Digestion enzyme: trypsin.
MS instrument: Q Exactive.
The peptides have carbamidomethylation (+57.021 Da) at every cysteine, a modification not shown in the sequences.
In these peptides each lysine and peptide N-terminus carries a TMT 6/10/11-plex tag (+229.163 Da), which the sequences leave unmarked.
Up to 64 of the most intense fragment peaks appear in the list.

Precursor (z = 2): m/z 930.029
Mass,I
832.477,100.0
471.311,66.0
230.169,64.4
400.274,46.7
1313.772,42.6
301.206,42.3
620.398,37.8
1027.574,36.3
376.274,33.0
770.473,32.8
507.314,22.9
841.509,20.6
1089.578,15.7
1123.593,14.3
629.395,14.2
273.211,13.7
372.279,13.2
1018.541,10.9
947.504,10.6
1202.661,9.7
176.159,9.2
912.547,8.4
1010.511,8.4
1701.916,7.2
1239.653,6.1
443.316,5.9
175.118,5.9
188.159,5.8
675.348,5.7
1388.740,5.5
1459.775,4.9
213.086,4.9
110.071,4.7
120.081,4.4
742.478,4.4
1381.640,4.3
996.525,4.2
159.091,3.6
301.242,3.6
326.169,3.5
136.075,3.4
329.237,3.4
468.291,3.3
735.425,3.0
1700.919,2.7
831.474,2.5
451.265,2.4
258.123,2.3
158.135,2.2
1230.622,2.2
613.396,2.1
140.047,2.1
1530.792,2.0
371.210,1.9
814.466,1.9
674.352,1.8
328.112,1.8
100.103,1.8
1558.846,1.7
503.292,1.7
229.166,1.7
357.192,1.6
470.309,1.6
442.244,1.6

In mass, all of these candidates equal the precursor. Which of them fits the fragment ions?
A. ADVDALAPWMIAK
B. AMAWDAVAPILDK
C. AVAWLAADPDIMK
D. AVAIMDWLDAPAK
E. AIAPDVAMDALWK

Choose C, AVAWLAADPDIMK.

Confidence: 99%
Marked peaks: 376.274 y1; 507.314 y2; 620.398 y3; 735.425 y4; 832.477 y5; 947.504 y6; 1018.541 y7; 1089.578 y8; 1202.661 y9; 1388.740 y10; 1459.775 y11; 1558.846 y12; 301.206 b1; 400.274 b2; 471.311 b3; 770.473 b5; 841.509 b6; 912.547 b7; 1027.574 b8; 1239.653 b10; 814.466 y5-18; 273.211 a1; 372.279 a2; 443.316 a3; 742.478 a5; 213.086 internal DP; 258.123 internal AW; 326.169 internal PDI; 328.112 internal DPD; 357.192 internal VAW; 442.244 internal AWLA; 159.091 imm(W); 230.169 cleaved tag